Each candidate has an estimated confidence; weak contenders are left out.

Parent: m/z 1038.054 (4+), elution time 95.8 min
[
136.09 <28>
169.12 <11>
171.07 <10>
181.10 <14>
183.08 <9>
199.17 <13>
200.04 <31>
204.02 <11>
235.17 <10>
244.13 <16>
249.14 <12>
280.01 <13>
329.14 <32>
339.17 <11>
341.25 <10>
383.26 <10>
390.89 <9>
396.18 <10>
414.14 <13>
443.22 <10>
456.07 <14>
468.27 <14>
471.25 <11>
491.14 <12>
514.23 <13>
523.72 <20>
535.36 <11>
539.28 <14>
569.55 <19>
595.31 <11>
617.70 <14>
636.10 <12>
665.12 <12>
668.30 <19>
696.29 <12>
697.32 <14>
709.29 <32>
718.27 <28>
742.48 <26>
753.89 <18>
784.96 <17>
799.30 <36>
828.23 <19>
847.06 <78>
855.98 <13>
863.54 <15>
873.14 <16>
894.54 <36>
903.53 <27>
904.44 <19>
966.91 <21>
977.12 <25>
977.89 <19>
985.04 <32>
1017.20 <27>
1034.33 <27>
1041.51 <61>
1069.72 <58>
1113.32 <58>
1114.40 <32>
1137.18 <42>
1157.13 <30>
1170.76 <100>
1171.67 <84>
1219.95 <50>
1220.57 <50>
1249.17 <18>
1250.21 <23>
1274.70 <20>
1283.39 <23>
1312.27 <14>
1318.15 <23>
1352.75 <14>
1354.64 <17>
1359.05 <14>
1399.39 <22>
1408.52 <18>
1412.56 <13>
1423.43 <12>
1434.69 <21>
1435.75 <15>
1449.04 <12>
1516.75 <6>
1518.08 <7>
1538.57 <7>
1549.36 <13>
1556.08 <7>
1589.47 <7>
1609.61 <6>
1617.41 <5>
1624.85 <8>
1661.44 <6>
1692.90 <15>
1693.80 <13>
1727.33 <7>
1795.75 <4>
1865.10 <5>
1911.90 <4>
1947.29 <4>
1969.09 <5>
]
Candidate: AQEIAIQNRLPTVYLVDSGGAFLPLQAELFPDKQHGGR 0.99
Elemental formula: C187H294N52O55
Calculated monoisotopic mass: 4148.1807 Da
Share of listed intensity explained: 40%
Neutral mass: 4148.187 Da
Stretches of unproven order: A1-Q2, I4-L10, P11-T12, G19-A21, P24-Q26, A27-L29, P31-R38
Fragment matches: imm. Y = 136.09; b2-NH3 = 183.08; b2 = 200.04; b3 = 329.14; b10++ = 569.55; b12++ = 668.30; b13++ = 718.27; b14++ = 799.30; y15++ = 847.06; b15++ = 855.98; y8 = 894.54; y16++ = 903.53; y17++ = 977.12; y9 = 1041.51; y20++ = 1069.72; y21++ = 1113.32; y22++ = 1170.76; y23++ = 1219.95; y35+++ = 1274.70; y12 = 1354.64; b13 = 1434.69; b13 M+1 = 1435.75; y15 = 1692.90; y15 M+1 = 1693.80

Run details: Origin (species): Xenopus laevis. Sample details: material: egg extract; extract: biotinylated H3.3 N-terminal tail peptide pull-down, streptavidin beads. The sample was digested using trypsin. Instrument: Orbitrap Fusion, HCD. Fragment masses are of low resolution, good to about 0.5 m/z.